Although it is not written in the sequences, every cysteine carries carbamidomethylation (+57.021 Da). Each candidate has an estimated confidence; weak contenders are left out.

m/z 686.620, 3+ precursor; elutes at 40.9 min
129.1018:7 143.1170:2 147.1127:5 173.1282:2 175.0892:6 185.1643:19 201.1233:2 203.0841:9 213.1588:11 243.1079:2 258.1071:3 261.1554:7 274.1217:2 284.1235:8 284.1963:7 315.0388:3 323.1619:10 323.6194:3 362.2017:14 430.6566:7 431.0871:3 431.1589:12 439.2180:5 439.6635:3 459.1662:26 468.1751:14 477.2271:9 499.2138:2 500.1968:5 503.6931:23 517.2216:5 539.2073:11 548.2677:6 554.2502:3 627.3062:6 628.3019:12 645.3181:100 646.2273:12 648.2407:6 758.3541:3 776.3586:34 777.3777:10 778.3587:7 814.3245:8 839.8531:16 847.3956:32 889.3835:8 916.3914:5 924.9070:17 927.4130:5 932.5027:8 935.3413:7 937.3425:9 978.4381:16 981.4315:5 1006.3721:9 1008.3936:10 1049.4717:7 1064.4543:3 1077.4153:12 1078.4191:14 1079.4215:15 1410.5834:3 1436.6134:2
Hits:
1) MMQEQMTGAAMAMPADTNK as its M+1 isotope (good)
PTMs: none
Molecular formula: C81H137N23O29S5
Neutral mass: 2056.838 Da (M+1 peak)
Residues whose order the peaks leave open: M1-Q5, M6-G8
Fragment matches:
| m/z | ion |
|---|---|
| 129.1018 | y1-H2O |
| 147.1127 | y1 |
| 175.0892 | internal AM-CO |
| 203.0841 | internal AM |
| 258.1071 | internal QE |
| 261.1554 | y2 |
| 274.1217 | internal AAM |
| 284.1235 | internal PAD |
| 323.1619 | y6(2+) |
| 362.2017 | y3 |
| 477.2271 | y4 |
| 499.2138 | internal PADTN |
| 548.2677 | y5 |
| 627.3062 | y6-H2O |
| 628.3019 | y6-NH3 |
| 645.3181 | y6 |
| 648.2407 | b5 |
| 758.3541 | y7-H2O |
| 776.3586 | y7 |
| 847.3956 | y8 |
| 889.3835 | y17-NH3(2+) |
| 937.3425 | b8 |
| 978.4381 | y9 |
| 1008.3936 | b9 |
| 1049.4717 | y10 |
| 1079.4215 | b10 |

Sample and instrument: The material is from Homo sapiens. Proteolysis: trypsin. The data were collected using HCD fragmentation.